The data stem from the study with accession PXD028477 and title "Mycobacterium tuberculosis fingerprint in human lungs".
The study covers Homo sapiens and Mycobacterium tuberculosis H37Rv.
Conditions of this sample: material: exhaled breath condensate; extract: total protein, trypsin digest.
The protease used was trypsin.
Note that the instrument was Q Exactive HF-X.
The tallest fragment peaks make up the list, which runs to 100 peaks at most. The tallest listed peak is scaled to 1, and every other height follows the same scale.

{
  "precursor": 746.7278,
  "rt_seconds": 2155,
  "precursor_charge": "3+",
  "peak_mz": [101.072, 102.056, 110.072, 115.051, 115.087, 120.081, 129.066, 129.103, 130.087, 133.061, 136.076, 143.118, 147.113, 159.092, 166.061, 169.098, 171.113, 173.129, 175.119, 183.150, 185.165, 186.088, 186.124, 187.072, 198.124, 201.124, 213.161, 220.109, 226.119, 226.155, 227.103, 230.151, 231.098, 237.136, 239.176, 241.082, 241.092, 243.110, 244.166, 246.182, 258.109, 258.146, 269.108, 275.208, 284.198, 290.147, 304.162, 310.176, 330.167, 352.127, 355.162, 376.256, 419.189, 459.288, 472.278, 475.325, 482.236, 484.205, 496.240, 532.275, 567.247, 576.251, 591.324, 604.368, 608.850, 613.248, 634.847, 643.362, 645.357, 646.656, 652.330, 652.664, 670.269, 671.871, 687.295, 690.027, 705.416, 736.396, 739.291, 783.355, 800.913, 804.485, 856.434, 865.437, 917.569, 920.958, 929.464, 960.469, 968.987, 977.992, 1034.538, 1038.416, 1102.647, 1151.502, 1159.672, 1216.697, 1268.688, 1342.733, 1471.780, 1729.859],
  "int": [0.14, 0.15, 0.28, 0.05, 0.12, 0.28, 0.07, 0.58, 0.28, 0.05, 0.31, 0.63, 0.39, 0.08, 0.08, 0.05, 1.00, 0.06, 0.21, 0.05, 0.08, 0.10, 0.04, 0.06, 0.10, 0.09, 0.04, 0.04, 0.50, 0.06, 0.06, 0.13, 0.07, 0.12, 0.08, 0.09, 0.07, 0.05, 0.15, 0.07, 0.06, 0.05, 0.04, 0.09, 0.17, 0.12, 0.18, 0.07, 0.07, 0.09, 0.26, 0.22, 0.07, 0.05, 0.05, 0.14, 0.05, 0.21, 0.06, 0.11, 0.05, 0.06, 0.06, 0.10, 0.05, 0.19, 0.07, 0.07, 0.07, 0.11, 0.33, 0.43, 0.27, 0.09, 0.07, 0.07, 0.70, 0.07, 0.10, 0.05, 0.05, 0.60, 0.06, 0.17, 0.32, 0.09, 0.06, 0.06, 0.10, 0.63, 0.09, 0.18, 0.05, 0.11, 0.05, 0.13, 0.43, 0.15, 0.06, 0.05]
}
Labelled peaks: [(147.113, "y1"), (275.208, "y2"), (376.256, "y3"), (475.325, "y4"), (604.368, "y5"), (705.416, "y6"), (804.485, "y7"), (917.569, "y8"), (459.288, "y8(2+)"), (1102.647, "y10"), (1159.672, "y11"), (1216.697, "y12"), (608.850, "y12(2+)"), (643.362, "y13(2+)"), (1342.733, "y14"), (671.871, "y14(2+)"), (1471.780, "y15"), (736.396, "y15(2+)"), (800.913, "y16(2+)"), (1729.859, "y17"), (865.437, "y17(2+)"), (929.464, "y18(2+)"), (977.992, "y19(2+)"), (652.330, "y19(3+)"), (1034.538, "y20(2+)"), (690.027, "y20(3+)"), (171.113, "b2"), (284.198, "b3"), (129.103, "y1-H2O"), (130.087, "y1-NH3"), (1268.688, "y13-NH3"), (634.847, "y13-NH3(2+)"), (856.434, "y17-H2O(2+)"), (920.958, "y18-NH3(2+)"), (968.987, "y19-H2O(2+)"), (143.118, "a2"), (115.051, "int. GG"), (173.129, "int. VT-CO"), (185.165, "int. VL-CO"), (186.088, "int. GQ"), (187.072, "int. EG"), (198.124, "int. PQ-CO"), (201.124, "int. VT"), (213.161, "int. VL"), (226.119, "int. PQ"), (230.151, "int. TK"), (231.098, "int. TE"), (241.092, "int. GS[-18.0106]GG"), (243.110, "int. GGQ"), (258.109, "int. QE"), (330.167, "int. VTE"), (355.162, "int. PQE"), (484.205, "int. PQEE"), (613.248, "int. PQEEE"), (670.269, "int. PQEEEG"), (101.072, "imm. Q"), (102.056, "imm. E"), (652.664, "y19(3+) iso1")]
Ranked matches:
* AVLPQEEEGS[-18.0106]GGGQLVTEVTKK (fairly confident)
Modified residues: dehydration on S10; Formula: C96H160N26O35; Calculated monoisotopic mass: 2237.1539 Da; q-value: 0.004; Species: Homo sapiens; Precursor neutral mass: 2237.162 Da; Order taken from the database: A1-V2, G13-Q14